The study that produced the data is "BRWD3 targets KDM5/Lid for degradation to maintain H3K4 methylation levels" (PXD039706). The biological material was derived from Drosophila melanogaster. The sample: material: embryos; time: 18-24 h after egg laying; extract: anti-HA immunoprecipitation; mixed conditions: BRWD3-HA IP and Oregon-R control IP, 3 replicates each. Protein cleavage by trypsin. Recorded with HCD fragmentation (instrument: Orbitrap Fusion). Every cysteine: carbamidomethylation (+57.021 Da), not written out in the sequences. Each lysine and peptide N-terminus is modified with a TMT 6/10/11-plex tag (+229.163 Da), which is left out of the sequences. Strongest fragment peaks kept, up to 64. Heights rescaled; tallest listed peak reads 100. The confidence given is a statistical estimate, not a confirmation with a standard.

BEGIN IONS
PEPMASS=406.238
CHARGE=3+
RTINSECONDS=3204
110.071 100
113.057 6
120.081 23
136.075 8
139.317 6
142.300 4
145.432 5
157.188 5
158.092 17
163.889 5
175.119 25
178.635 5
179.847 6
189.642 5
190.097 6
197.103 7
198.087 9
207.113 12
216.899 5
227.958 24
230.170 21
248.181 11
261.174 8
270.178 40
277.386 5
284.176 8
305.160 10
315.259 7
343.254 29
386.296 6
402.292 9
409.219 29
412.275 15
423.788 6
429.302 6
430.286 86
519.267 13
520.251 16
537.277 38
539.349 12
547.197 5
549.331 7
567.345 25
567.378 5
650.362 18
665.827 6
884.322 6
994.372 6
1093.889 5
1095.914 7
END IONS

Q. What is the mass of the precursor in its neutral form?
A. Computed: 1215.692 Da. Method: (m/z − 1.00728) × 3.

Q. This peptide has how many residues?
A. Length: 8 residues.

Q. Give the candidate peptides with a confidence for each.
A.
  LSHLQSFR, 99%

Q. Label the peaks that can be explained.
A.
* 110.071 = imm. H
* 430.286 = b2
* 537.277 = y4
* 409.219 = y3
* 343.254 = b1
* 175.119 = y1
* 567.345 = b3
* 120.081 = imm. F
* 230.170 = cleaved tag
* 650.362 = y5
* 158.092 = y1-NH3
* 520.251 = y4-NH3
* 412.275 = b2-H2O
* 519.267 = y4-H2O
* 539.349 = a3
* 305.160 = y2-NH3
* 402.292 = a2
* 284.176 = b3(2+)
* 549.331 = b3-H2O
* 315.259 = a1

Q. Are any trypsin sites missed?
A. The peptide contains none.

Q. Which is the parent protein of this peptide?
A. Uncharacterized protein, isoform B (CG15165, M9NDT0), residues 680 to 687.

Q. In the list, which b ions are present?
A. b1, b2 and b3.

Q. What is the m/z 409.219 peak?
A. mz=409.219; ion=y3; description=the last 3 residues (SFR), charge 1+